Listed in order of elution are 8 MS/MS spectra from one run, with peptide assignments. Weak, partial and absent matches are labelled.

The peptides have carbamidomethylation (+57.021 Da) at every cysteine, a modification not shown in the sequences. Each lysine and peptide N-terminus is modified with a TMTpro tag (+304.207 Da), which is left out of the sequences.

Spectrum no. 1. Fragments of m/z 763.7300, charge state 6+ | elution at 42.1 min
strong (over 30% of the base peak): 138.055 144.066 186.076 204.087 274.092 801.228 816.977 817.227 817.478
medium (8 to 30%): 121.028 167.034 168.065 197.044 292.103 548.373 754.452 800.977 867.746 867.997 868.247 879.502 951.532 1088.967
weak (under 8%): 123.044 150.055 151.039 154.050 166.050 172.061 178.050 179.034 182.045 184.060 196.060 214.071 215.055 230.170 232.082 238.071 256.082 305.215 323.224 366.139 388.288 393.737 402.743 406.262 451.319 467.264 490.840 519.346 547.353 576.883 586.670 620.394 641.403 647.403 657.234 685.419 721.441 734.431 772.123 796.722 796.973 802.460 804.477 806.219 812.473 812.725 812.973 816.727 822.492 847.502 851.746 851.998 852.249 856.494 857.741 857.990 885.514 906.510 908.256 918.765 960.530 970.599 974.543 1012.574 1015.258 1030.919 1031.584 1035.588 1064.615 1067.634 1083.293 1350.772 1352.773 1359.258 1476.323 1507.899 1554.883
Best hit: TITTTEIM[+15.9949]NKPEETAKPK plus O-linked sugar of composition HexNAc2Hex2NeuAc2 (+1312.455 Da), site not determined (prob. 90%)
Assigned peaks:
| m/z | ion |
|---|---|
| 451.32 | y1 |
| 548.37 | y2 |
| 490.84 | y3++ |
| 576.88 | y5++ |
| 641.40 | y6++ |
| 1507.90 | y8 |
| 754.45 | y8++ |
| 970.60 | y9++ |
| 647.40 | y9+++ |
| 685.42 | y10+++ |
| 734.43 | y11+++ |
| 772.12 | y12+++ |
| 406.26 | b1 |
| 519.35 | b2 |
| 620.39 | b3 |
| 721.44 | b4 |
| 822.49 | b5 |
| 951.53 | b6 |
| 1064.62 | b7 |
| 879.50 | b10++ |
| 1359.26 | b16++ |
| 906.51 | b16+++ |
| 804.48 | b5-H2O |
| 138.06 | HexNAc fragment oxonium |
| 144.07 | HexNAc fragment oxonium |
| 168.07 | HexNAc-2H2O oxonium |
| 186.08 | HexNAc-H2O oxonium |
| 204.09 | HexNAc oxonium |
| 274.09 | NeuAc-H2O oxonium |
| 292.10 | NeuAc oxonium |
| 366.14 | HexHexNAc oxonium |
| 657.23 | HexHexNAcNeuAc oxonium |
| 816.98 | Y0++++ |
| 867.75 | Y1++++ |
| 1088.97 | Y0+++ |
| 547.35 | internal-NK |
| 960.53 | internal-PEETAK |
| 305.22 | whole tag |
| 817.23 | Y0++++ M+1 |
| 817.48 | Y0++++ M+2 |
| 868.00 | Y1++++ M+1 |
| 868.25 | Y1++++ M+2 |

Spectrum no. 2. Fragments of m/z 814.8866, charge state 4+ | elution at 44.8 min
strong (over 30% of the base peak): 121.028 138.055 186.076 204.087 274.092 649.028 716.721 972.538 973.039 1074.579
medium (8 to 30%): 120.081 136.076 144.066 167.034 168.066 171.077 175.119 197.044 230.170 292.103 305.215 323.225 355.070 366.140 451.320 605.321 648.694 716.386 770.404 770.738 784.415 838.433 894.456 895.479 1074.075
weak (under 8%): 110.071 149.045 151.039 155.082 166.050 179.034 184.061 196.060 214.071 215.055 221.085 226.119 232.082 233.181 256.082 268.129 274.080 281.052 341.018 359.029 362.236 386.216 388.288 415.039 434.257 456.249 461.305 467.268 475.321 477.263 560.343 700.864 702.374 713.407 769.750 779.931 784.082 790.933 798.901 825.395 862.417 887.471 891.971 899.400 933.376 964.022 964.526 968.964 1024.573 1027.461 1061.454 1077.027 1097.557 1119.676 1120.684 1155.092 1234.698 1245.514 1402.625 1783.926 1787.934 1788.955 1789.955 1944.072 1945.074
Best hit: EFEDSTLKPNR with O-linked sugar of composition HexNAc2Hex2NeuAc2 (+1312.455 Da); the site is not settled (prob. 90%)
Assigned peaks:
| m/z | ion |
|---|---|
| 175.12 | y1 |
| 386.22 | y3 |
| 1119.68 | y7 |
| 560.34 | y7++ |
| 1234.70 | y8 |
| 434.26 | b1 |
| 825.40 | b4 |
| 779.93 | b8++ |
| 138.06 | HexNAc fragment oxonium |
| 144.07 | HexNAc fragment oxonium |
| 168.07 | HexNAc-2H2O oxonium |
| 186.08 | HexNAc-H2O oxonium |
| 204.09 | HexNAc oxonium |
| 274.09 | NeuAc-H2O oxonium |
| 292.10 | NeuAc oxonium |
| 366.14 | HexHexNAc oxonium |
| 648.69 | Y0+++ |
| 716.39 | Y1+++ |
| 972.54 | Y0++ |
| 1074.08 | Y1++ |
| 1944.07 | Y0 |
| 120.08 | imm F |
| 305.22 | whole tag |
| 649.03 | Y0+++ M+1 |
| 716.72 | Y1+++ M+1 |
| 973.04 | Y0++ M+1 |
| 1074.58 | Y1++ M+1 |
| 1120.68 | y7 M+1 |
| 1945.07 | Y0 M+1 |

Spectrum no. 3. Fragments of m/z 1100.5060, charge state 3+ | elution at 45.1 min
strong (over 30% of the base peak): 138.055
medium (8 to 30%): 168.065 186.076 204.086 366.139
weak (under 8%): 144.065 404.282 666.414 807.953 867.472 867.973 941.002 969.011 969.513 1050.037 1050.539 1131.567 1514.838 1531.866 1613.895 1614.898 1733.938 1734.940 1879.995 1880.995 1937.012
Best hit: VYVYALN[+1768.6395]QTR (prob. 90%)
Assigned peaks:
| m/z | ion |
|---|---|
| 404.28 | b1 |
| 666.41 | b3 |
| 138.06 | HexNAc fragment oxonium |
| 144.07 | HexNAc fragment oxonium |
| 168.07 | HexNAc-2H2O oxonium |
| 186.08 | HexNAc-H2O oxonium |
| 204.09 | HexNAc oxonium |
| 366.14 | HexHexNAc oxonium |
| 867.47 | Y1++ |
| 969.01 | Y2++ |
| 1050.04 | Y3++ |
| 1733.94 | Y1 |
| 1880.00 | Y1+Fuc |
| 1937.01 | Y2 |
| 867.97 | Y1++ M+1 |
| 969.51 | Y2++ M+1 |
| 1050.54 | Y3++ M+1 |
| 1734.94 | Y1 M+1 |
| 1881.00 | Y1+Fuc M+1 |

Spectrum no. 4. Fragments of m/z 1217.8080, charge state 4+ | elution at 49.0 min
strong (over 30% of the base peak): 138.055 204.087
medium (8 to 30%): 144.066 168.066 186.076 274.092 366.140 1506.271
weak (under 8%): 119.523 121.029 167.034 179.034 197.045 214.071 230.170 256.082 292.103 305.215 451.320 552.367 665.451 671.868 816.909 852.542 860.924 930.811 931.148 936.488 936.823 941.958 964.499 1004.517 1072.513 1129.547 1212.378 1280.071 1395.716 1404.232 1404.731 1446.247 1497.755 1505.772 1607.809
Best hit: KDTCTQECSYFNITK carrying about 2061 Da of N-glycan of unsettled composition (prob. 90%)
Assigned peaks:
| m/z | ion |
|---|---|
| 451.32 | y1 |
| 552.37 | y2 |
| 665.45 | y3 |
| 852.54 | b2 |
| 671.87 | b6++ |
| 138.06 | HexNAc fragment oxonium |
| 144.07 | HexNAc fragment oxonium |
| 168.07 | HexNAc-2H2O oxonium |
| 186.08 | HexNAc-H2O oxonium |
| 204.09 | HexNAc oxonium |
| 366.14 | HexHexNAc oxonium |
| 936.49 | Y0+++ |
| 1404.23 | Y0++ |
| 1505.77 | Y1++ |
| 305.22 | whole tag |
| 936.82 | Y0+++ M+1 |
| 1404.73 | Y0++ M+1 |
| 1506.27 | Y1++ M+1 |

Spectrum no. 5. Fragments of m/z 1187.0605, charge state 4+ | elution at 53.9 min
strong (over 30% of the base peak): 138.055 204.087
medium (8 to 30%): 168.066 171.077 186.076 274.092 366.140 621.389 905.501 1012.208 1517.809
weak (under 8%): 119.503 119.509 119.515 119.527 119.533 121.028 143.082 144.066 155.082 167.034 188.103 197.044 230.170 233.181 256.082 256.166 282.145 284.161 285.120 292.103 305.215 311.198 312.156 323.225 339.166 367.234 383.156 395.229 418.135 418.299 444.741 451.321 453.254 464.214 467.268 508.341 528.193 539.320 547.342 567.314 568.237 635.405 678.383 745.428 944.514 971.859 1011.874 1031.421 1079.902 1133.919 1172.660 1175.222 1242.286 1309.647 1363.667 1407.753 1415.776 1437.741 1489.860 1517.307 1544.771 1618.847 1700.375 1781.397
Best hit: LETTVN[+1913.6770]YTDSQRPICLPSK isolated at M+1 (prob. 90%)
Assigned peaks:
| m/z | ion |
|---|---|
| 451.32 | y1 |
| 635.41 | y3 |
| 1489.86 | y10 |
| 745.43 | y10++ |
| 418.30 | b1 |
| 547.34 | b2 |
| 138.06 | HexNAc fragment oxonium |
| 144.07 | HexNAc fragment oxonium |
| 168.07 | HexNAc-2H2O oxonium |
| 186.08 | HexNAc-H2O oxonium |
| 204.09 | HexNAc oxonium |
| 274.09 | NeuAc-H2O oxonium |
| 292.10 | NeuAc oxonium |
| 366.14 | HexHexNAc oxonium |
| 528.19 | Hex2HexNAc oxonium |
| 1011.87 | Y1+++ |
| 1415.78 | Y0++ |
| 1517.31 | Y1++ |
| 1618.85 | Y2++ |
| 305.22 | whole tag |
| 1012.21 | Y1+++ M+1 |
| 1517.81 | Y1++ M+1 |

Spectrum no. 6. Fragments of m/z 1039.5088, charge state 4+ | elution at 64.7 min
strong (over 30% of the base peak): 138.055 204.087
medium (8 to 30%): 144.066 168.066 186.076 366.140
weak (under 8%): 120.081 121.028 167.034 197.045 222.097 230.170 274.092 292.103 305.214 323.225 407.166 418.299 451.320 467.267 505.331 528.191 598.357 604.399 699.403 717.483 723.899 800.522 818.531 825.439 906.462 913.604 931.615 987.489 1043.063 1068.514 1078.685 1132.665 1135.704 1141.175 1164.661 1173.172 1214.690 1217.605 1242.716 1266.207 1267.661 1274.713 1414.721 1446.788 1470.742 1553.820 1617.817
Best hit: ISVITIFGPVNNSTM[+15.9949]K plus an N-glycan near 1810 Da; its composition is open (prob. 90%)
Assigned peaks:
| m/z | ion |
|---|---|
| 451.32 | y1 |
| 598.36 | y2 |
| 699.40 | y3 |
| 1267.66 | y9 |
| 1414.72 | y10 |
| 418.30 | b1 |
| 505.33 | b2 |
| 604.40 | b3 |
| 717.48 | b4 |
| 818.53 | b5 |
| 931.62 | b6 |
| 1078.69 | b7 |
| 1135.70 | b8 |
| 800.52 | b5-H2O |
| 913.60 | b6-H2O |
| 138.06 | HexNAc fragment oxonium |
| 144.07 | HexNAc fragment oxonium |
| 168.07 | HexNAc-2H2O oxonium |
| 186.08 | HexNAc-H2O oxonium |
| 204.09 | HexNAc oxonium |
| 366.14 | HexHexNAc oxonium |
| 528.19 | Hex2HexNAc oxonium |
| 1173.17 | Y0++ |
| 1274.71 | Y1++ |
| 120.08 | imm F |
| 305.21 | whole tag |

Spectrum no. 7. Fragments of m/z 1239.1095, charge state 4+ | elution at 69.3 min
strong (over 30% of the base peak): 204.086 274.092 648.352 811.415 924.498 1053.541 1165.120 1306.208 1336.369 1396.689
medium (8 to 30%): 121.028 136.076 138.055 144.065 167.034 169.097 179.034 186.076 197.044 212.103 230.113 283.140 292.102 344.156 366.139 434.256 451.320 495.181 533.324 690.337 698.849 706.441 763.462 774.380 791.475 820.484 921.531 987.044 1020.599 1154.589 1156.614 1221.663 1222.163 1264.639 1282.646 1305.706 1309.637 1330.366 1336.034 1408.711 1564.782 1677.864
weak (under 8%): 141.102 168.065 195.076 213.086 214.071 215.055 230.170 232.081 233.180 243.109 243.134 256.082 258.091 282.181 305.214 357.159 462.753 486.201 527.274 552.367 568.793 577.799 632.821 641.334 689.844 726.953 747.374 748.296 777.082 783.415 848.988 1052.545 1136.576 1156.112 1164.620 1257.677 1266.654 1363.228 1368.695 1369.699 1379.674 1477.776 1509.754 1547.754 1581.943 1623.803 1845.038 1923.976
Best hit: EVDYLETQNPALPCVEFDEKVTGGPGTK with O-linked sugar of composition HexNAc1Hex1NeuAc2 (+947.323 Da); the site is not settled (prob. 90%)
Assigned peaks:
| m/z | ion |
|---|---|
| 451.32 | y1 |
| 552.37 | y2 |
| 706.44 | y4 |
| 763.46 | y5 |
| 820.48 | y6 |
| 921.53 | y7 |
| 1020.60 | y8 |
| 726.95 | y9++ |
| 1581.94 | y10 |
| 791.48 | y10++ |
| 848.99 | y11++ |
| 987.04 | y13++ |
| 1165.12 | y16++ |
| 777.08 | y16+++ |
| 1221.66 | y17++ |
| 1305.71 | y19++ |
| 434.26 | b1 |
| 533.32 | b2 |
| 648.35 | b3 |
| 811.42 | b4 |
| 924.50 | b5 |
| 1053.54 | b6 |
| 1154.59 | b7 |
| 1282.65 | b8 |
| 1396.69 | b9 |
| 1564.78 | b11 |
| 1677.86 | b12 |
| 1156.11 | y16-H2O++ |
| 1156.61 | y16-NH3++ |
| 1136.58 | b7-H2O |
| 1264.64 | b8-H2O |
| 1379.67 | b9-NH3 |
| 1547.75 | b11-NH3 |
| 783.42 | a4 |
| 1368.70 | a9 |
| 138.06 | HexNAc fragment oxonium |
| 144.07 | HexNAc fragment oxonium |
| 168.07 | HexNAc-2H2O oxonium |
| 186.08 | HexNAc-H2O oxonium |
| 204.09 | HexNAc oxonium |
| 274.09 | NeuAc-H2O oxonium |
| 292.10 | NeuAc oxonium |
| 366.14 | HexHexNAc oxonium |
| 1336.03 | Y0+++ |
| 141.10 | internal-PA-CO |
| 169.10 | internal-PA |
| 212.10 | internal-NP |
| 230.11 | internal-TQ |
| 243.11 | internal-QN |
| 243.13 | internal-LE |
| 258.09 | internal-PC |
| 282.18 | internal-PAL |
| 283.14 | internal-NPA |
| 344.16 | internal-TQN |
| 357.16 | internal-PCV |
| 486.20 | internal-PCVE |
| 748.30 | internal-PCVEFD |
| 136.08 | imm Y |
| 305.21 | whole tag |
| 1222.16 | y17++ M+1 |
| 1306.21 | y19++ M+1 |
| 1336.37 | Y0+++ M+1 |
| 1369.70 | a9 M+1 |

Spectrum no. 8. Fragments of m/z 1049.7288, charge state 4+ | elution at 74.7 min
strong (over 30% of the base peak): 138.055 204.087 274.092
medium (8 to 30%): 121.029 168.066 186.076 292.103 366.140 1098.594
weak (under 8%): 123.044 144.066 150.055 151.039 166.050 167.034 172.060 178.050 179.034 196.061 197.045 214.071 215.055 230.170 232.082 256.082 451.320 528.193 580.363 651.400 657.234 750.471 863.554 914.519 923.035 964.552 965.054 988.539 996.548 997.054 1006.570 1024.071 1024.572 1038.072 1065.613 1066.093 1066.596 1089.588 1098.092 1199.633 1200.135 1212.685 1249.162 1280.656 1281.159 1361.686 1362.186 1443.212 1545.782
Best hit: unknown

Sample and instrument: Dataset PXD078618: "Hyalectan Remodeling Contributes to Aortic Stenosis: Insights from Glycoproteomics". The biological source of the sample is Homo sapiens. Guanidine HCl extracts of valve leaflets; reduction, alkylation, trypsin/LysC digestion, C18 cleanup, TMTpro 16plex labelling, HILIC-Z glycopeptide enrichment into 16 fractions; nanoLC C18 on Orbitrap Ascend with HCD-alt-EThcD. Sample details: material: aortic valve leaflet; extract: guanidine HCl extract, glycopeptide enriched (HILIC-Z); multiplexed groups: control valve, noncalcified and calcified regions of diseased valve, pooled reference. Digestion protease: trypsin. These are HCD spectra acquired on Orbitrap Ascend.